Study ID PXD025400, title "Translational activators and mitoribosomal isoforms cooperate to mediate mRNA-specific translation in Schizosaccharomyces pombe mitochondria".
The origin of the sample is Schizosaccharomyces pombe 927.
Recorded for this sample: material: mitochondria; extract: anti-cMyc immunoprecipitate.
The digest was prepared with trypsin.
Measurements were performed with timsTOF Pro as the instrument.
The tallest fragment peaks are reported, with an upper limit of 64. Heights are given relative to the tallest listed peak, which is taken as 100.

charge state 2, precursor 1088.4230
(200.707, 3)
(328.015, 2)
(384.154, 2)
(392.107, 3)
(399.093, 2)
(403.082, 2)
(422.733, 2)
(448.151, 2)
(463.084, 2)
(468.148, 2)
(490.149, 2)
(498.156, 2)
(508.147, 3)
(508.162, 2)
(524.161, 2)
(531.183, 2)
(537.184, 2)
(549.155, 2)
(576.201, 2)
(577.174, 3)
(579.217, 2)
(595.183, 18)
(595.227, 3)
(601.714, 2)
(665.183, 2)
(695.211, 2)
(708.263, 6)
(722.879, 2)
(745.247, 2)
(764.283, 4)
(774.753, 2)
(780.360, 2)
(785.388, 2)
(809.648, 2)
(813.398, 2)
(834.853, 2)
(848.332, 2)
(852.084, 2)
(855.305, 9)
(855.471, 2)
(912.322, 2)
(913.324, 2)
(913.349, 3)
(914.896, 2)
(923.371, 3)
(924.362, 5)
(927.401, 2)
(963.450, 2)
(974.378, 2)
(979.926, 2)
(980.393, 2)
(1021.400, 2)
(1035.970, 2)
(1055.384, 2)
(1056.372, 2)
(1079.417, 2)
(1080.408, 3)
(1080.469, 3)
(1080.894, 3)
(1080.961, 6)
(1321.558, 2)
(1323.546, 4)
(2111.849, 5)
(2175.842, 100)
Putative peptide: M(ox)AC(cam)ESPYGPIMSQEEC(cam)DR
Certainty: very likely, 90%
Theoretical neutral mass: 2174.8377 Da
Backbone bonds with an ion: 6 of 17
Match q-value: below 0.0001
Protein: Carboxypeptidase Y (cpy1, O13849)
Protein positions: 774-791
Observed mass: 2174.831 Da
Order taken from the database: M1-E4, P6-Y7, P9-Q13, E15-R18
Assigned peaks:
| m/z | ion |
|---|---|
| 579.217 | y4 |
| 708.263 | y5 +E |
| 1321.558 | y11 |
| 834.853 | y14(2+) +SPY |
| 508.147 | b4 |
| 595.183 | b5 +S |
| 855.305 | b7 +PY |
| 912.322 | b8 +G |
| 490.149 | b4-H2O |
| 531.183 | b5-CH4SO |
| 577.174 | b5-H2O |
| 1079.417 | precursor-H2O(2+) |
| 2175.842 | precursor |
| 913.324 | b8 iso1 |